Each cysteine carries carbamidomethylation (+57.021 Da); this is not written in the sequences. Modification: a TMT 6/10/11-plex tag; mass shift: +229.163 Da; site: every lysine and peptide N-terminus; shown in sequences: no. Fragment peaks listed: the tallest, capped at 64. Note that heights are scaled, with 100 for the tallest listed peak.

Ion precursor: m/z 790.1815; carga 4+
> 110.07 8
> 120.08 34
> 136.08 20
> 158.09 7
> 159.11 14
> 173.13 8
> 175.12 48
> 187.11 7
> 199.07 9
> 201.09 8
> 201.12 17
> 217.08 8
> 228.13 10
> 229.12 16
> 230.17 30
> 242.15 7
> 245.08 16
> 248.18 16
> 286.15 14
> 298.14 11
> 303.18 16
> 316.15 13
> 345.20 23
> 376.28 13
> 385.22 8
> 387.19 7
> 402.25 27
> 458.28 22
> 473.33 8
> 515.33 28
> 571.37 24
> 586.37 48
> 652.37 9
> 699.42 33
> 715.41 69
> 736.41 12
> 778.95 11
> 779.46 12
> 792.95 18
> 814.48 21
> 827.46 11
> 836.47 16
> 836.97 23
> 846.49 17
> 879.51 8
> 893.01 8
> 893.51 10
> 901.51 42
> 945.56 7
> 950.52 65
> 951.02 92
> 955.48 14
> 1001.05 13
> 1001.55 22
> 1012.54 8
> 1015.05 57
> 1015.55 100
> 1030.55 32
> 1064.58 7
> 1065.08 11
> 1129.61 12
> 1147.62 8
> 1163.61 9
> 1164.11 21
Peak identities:
y1	175.12
y2	303.18
y3	402.25
y4	515.33
y5	586.37
y6	715.41
y7	814.48
y8	901.51
y9	1030.55
b1	345.20
b2	458.28
b3	571.37
b4	699.42
b5	846.49
b6	945.56
b8	1147.62
b9^2	652.37
b11^2	736.41
b12^2	792.95
b13^2	836.47
b14^2	893.01
b15^2	950.52
b16^2	1015.05
b17^2	1064.58
y1-NH3	158.09
y2-NH3	286.15
y3-NH3	385.22
y9-H2O	1012.54
b13-H2O^2	827.46
b19-H2O^2	1163.61
b19-NH3^2	1164.11
int VS-CO	159.11
int IS-CO	173.13
int VS	187.11
int ES-H2O	199.07
int EA	201.09
int IS	201.12
int ES	217.08
int VQ	228.13
int LD	229.12
int LQ	242.15
int DE	245.08
int SLD-H2O	298.14
int SLD	316.15
int SVEA	387.19
immonium F	120.08
whole tag	230.17
b13^2 iso1	836.97
b14^2 iso1	893.51
b15^2 iso1	951.02
b16^2 iso1	1015.55
b17^2 iso1	1065.08
Sequences that fit:
  DLLQFVSDRPAISLDEVESVEAIVQR: 0.99
PTMs: only the fixed ones | Formula: C136[13C]4H230N35[15N]O46 | Precursor error: +3.1 ppm | Bonds covered: 23 of 25 | Measured neutral mass: 3156.697 Da

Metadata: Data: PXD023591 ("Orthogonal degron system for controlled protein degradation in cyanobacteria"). Taxon: Synechococcus elongatus PCC 7942 = FACHB-805. Acetone precipitation, TFE-assisted reduction/alkylation, trypsin/LysC digestion, C18 StageTip cleanup, TMT labelling and pooling; nanoLC C18 125-min gradient on Q Exactive HF-X, top-15 HCD DDA. The sample was digested using trypsin.